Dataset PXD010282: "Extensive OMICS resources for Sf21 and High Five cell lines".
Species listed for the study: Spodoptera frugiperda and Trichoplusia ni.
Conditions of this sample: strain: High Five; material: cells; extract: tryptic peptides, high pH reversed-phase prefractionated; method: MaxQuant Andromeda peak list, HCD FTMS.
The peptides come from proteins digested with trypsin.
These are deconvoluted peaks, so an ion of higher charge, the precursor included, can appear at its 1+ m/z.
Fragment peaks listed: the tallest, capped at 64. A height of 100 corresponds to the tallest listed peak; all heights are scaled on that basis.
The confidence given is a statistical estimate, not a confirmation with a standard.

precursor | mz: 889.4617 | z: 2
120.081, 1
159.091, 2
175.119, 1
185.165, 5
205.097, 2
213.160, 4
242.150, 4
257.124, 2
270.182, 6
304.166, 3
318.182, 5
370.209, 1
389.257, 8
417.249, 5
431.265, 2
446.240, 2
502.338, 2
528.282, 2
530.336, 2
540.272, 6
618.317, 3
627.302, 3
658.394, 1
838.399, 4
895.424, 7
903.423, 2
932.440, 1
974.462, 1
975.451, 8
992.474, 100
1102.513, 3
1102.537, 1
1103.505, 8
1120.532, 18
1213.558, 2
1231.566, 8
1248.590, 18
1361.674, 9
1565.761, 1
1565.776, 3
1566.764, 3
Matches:
1. LVGFLQQPGPNSPHMR (0.99)
Elemental formula: C79H124N24O21S | Theoretical neutral mass: 1776.9094 Da | Matched intensity: 93% | Backbone bonds with an ion: 11 of 15 | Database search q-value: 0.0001 | Protein match: Protein DEK (LOC113494226, A0A7E5VIU7) | Neutral mass: 1776.909 Da
Labelled peaks: 175.119 y1+, 540.272 y4+, 627.302 y5+, 838.399 y7+, 895.424 y8+, 992.474 y9+, 1120.532 y10+, 1248.590 y11+, 1361.674 y12+, 1565.761 y14+, 213.160 b2+, 270.182 b3+, 417.249 b4+, 530.336 b5+, 658.394 b6+, 974.462 y9-H2O+, 975.451 y9-NH3+, 1102.513 y10-H2O+, 1103.505 y10-NH3+, 1231.566 y11-NH3+, 185.165 a2+, 389.257 a4+, 502.338 a5+, 205.097 int GF, 242.150 int LQ, 257.124 int QQ, 304.166 int VGF, 318.182 int GFL, 370.209 int LQQ, 446.240 int GFLQ, 120.081 F immonium, 1566.764 y14+ 13C